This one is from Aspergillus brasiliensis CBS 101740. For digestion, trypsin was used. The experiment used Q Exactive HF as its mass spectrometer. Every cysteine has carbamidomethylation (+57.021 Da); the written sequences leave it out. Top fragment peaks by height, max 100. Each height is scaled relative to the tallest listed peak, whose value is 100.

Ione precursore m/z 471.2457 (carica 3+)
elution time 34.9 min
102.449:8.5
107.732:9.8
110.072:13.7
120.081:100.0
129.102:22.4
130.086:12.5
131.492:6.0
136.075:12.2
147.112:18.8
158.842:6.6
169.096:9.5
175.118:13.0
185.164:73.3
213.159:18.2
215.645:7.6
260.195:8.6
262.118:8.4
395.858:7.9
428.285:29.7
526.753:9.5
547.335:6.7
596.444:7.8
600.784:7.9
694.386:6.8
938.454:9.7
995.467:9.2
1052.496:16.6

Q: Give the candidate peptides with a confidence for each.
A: LVFGGDEEHPAIK
Confidence: near certain, 99%

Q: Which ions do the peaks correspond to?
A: [(110.07, "imm(H)"), (120.08, "imm(F)"), (129.10, "y1-H2O"), (130.09, "y1-NH3"), (147.11, "y1"), (169.10, "internal PA"), (185.16, "a2"), (213.16, "b2"), (260.20, "y2"), (262.12, "internal FGG"), (428.29, "y4"), (526.75, "y10^2"), (694.39, "y6"), (938.45, "y8"), (995.47, "y9"), (1052.50, "y10")]